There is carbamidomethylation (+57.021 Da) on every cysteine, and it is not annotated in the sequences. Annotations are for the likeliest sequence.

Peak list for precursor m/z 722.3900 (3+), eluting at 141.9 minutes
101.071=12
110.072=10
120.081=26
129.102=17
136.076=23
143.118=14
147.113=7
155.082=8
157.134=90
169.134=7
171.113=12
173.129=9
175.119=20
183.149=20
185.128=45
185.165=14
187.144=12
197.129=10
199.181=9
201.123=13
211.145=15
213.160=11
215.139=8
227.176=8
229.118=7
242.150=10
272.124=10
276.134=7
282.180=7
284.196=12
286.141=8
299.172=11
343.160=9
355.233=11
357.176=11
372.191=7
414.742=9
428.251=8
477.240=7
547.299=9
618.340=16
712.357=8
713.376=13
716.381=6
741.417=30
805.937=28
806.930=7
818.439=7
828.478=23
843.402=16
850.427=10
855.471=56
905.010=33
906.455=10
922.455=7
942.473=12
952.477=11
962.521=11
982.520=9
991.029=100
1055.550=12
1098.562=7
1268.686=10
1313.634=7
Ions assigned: 143.118 is int IG-CO, 157.134 is a2, 171.113 is int IG, 175.119 is y1, 183.149 is int PI-CO, 185.128 is b2, 187.144 is int LT-CO, 197.129 is int LT-H2O, 201.123 is int VE-CO, 211.145 is int PI, 215.139 is int LT, 229.118 is int VE, 242.150 is b3, 272.124 is int GDV, 282.180 is int PIA, 286.141 is int IGD, 357.176 is b4, 414.742 is y8++, 547.299 is y5, 618.340 is y6, 741.417 is y14++, 805.937 is y15++, 828.478 is y8, 855.471 is y16++, 905.010 is y17++, 962.521 is y18++, 982.520 is y19-NH3++, 991.029 is y19++
Match: AIGDVVEGRPELTPIAIMAGR
Estimated confidence: 90%
Error: -8.9 ppm; Intensity explained: 63%; Source protein: Thioredoxin reductase 2, mitochondrial (TXNRD2, Q9NNW7); Protein's organism: Homo sapiens; Measured neutral mass: 2164.148 Da; Stretches of unproven order: A1-I2, G8-T13, P14-I15, I17-G20

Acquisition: The sample derives from Homo sapiens. Proteome characterization of gland-confined prostate tumours and adjacent non-malignant prostate tissue from formalin-fixed paraffin-embedded radical prostatectomy specimens. Each sample was quantified against a spiked-in Super-SILAC standard and fractionated by strong anion exchange; this part holds five samples of six fractions each. Conditions of this sample: material: prostate tissue, formalin-fixed paraffin-embedded; method: Super-SILAC spike-in standard, SAX fractionation, Q Exactive; extract: whole cell protein extract, FASP digest. These are HCD spectra.